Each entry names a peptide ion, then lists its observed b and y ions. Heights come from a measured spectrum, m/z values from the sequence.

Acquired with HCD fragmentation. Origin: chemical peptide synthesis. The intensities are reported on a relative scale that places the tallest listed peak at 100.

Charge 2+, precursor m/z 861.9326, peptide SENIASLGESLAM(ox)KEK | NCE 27
1008.503: 100 <y_9>
1208.619: 82 <y_11>
331.125: 73 <b_3>
1279.656: 73 <y_12>
444.209: 45 <b_4>
753.895: 36 <y_14(2+)>
1121.587: 36 <y_10>
515.246: 27 <b_5>
822.439: 27 <y_7>
217.082: 18 <b_2>
622.323: 18 <y_5>
640.332: 18 <y_12(2+)>
404.250: 9 <y_3>
602.278: 9 <b_6>
696.874: 9 <y_13(2+)>
951.482: 9 <y_8>

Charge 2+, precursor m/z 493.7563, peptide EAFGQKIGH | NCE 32
639.357: 100 <y_6>
393.716: 97 <y_7(2+)>
156.077: 81 <y_1>
213.098: 64 <y_2>
786.426: 53 <y_7>
201.087: 48 <b_2>
454.277: 44 <y_4>
326.182: 35 <y_3>
320.182: 25 <y_6(2+)>
429.235: 24 <y_8(2+)>
582.336: 12 <y_5>

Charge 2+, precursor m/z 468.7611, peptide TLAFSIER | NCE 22
722.383: 100 <y_6>
215.139: 43 <b_2>
651.346: 27 <y_5>
286.176: 14 <b_3>
504.278: 14 <y_4>
418.237: 3 <y_7(2+)>
361.695: 2 <y_6(2+)>
417.246: 2 <y_3>
433.245: 2 <b_4>
835.467: 2 <y_7>
304.162: 1 <y_2>

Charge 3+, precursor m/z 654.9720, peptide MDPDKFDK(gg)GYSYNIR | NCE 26
858.921: 100 <y_13(2+)>
247.075: 24 <b_2>
916.434: 20 <y_14(2+)>
652.341: 16 <y_5>
872.426: 12 <y_7>
565.309: 6 <y_4>
752.881: 6 <y_11(2+)>
810.394: 6 <y_12(2+)>
815.405: 6 <y_6>
557.786: 5 <y_8(2+)>
402.246: 2 <y_3>
849.345: 2 <b_7>
1114.564: 2 <y_8>
175.119: 1 <y_1>
408.206: 1 <y_6(2+)>
615.299: 1 <y_9(2+)>
656.287: 1 <b_10(2+)>
688.833: 1 <y_10(2+)>
1229.591: 1 <y_9>
1376.659: 1 <y_10>

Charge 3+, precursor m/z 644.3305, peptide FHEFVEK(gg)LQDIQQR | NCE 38
285.135: 100 <b_2>
787.406: 93 <y_6>
659.347: 83 <y_5>
544.320: 76 <y_4>
414.177: 62 <b_3>
900.490: 50 <y_7>
660.314: 36 <b_5>
175.119: 32 <y_1>
431.236: 30 <y_3>
561.246: 23 <b_4>
789.357: 23 <b_6>
303.178: 18 <y_2>
1142.628: 11 <y_8>
1271.670: 6 <y_9>
330.177: 5 <y_5(2+)>

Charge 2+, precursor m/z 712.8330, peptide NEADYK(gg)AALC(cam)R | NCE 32
590.308: 100 <y_5>
1110.536: 64 <y_8>
1181.573: 57 <y_9>
244.093: 48 <b_2>
995.509: 47 <y_7>
832.446: 45 <y_6>
519.271: 42 <y_4>
448.234: 23 <y_3>
335.150: 22 <y_2>
430.157: 20 <b_4>
591.290: 16 <y_9(2+)>
315.130: 15 <b_3>
175.119: 14 <y_1>
655.812: 9 <y_10(2+)>
498.258: 7 <y_7(2+)>

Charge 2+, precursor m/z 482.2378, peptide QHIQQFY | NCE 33
182.081: 100 <y_1>
635.326: 69 <b_5>
507.267: 47 <b_4>
329.150: 29 <y_2>
379.209: 29 <b_3>
782.394: 24 <b_6>
266.125: 19 <b_2>
318.167: 11 <b_5(2+)>
254.137: 10 <b_4(2+)>
457.208: 1 <y_3>

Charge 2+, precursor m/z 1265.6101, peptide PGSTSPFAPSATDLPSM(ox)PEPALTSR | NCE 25
745.352: 100 <b_8>
1201.588: 100 <y_11>
1785.869: 100 <y_17>
870.468: 50 <y_8>
1051.017: 50 <y_20(2+)>
1216.548: 50 <b_13>
1314.672: 50 <y_12>
1329.632: 50 <b_14>
644.373: 25 <y_6>

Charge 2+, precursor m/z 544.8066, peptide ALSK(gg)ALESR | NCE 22
452.746: 100 <y_7(2+)>
904.485: 51 <y_7>
575.315: 40 <y_5>
504.278: 27 <y_4>
262.151: 26 <y_2>
391.194: 21 <y_3>
185.128: 17 <b_2>
827.462: 17 <b_7>
698.420: 15 <b_6>
509.288: 14 <y_8(2+)>
585.336: 14 <b_5>
817.453: 14 <y_6>
409.230: 12 <y_6(2+)>
514.298: 12 <b_4>
272.160: 5 <b_3>
914.494: 5 <b_8>
175.119: 4 <y_1>

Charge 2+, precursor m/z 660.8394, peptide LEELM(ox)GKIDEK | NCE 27
276.155: 100 <y_2>
243.134: 75 <b_2>
1045.523: 75 <b_9>
539.776: 62 <y_9(2+)>
372.177: 56 <b_3>
689.383: 50 <y_6>
604.297: 44 <y_10(2+)>
836.418: 44 <y_7>
1078.545: 44 <y_9>
949.502: 31 <y_8>
147.113: 25 <y_1>
391.182: 25 <y_3>
504.266: 19 <y_4>
475.255: 12 <y_8(2+)>
485.261: 12 <b_4>
930.496: 12 <b_8>
1174.566: 12 <b_10>
632.296: 6 <b_5>
817.412: 6 <b_7>

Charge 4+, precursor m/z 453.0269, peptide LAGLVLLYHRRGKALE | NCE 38
727.933: 100 <y_12(2+)>
678.399: 97 <y_11(2+)>
621.857: 35 <y_10(2+)>
812.986: 24 <y_14(2+)>
242.150: 18 <b_3>
148.060: 16 <y_1>
185.128: 12 <b_2>
565.315: 12 <y_9(2+)>
784.475: 11 <y_13(2+)>
483.783: 5 <y_8(2+)>
261.145: 3 <y_2>
673.399: 3 <y_6>
739.459: 3 <b_13(2+)>
415.254: 2 <y_7(2+)>
452.602: 2 <y_11(3+)>
485.625: 2 <y_12(3+)>
517.298: 2 <y_5>
966.559: 2 <y_8>
460.277: 1 <y_4>

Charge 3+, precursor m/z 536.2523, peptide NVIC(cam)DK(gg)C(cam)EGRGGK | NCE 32
697.319: 100 <y_11(2+)>
640.777: 53 <y_10(2+)>
214.119: 16 <b_2>
763.352: 10 <y_7>
560.762: 9 <y_9(2+)>
503.248: 8 <y_8(2+)>
702.311: 8 <b_11(2+)>
474.278: 7 <y_5>
746.853: 6 <y_12(2+)>
1120.516: 6 <y_9>
603.321: 4 <y_6>
1005.489: 4 <y_8>
261.156: 3 <y_3>
147.113: 2 <y_1>
327.203: 2 <b_3>
1133.471: 1 <b_8>
1280.547: 1 <y_10>

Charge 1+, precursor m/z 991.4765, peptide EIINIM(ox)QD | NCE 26
409.139: 100 <y_3>
470.261: 50 <b_4>
583.345: 45 <b_5>
636.266: 36 <y_5>
522.223: 29 <y_4>
749.350: 24 <y_6>
730.380: 23 <b_6>
262.103: 13 <y_2>
858.439: 12 <b_7>
356.218: 8 <b_3>
243.134: 7 <b_2>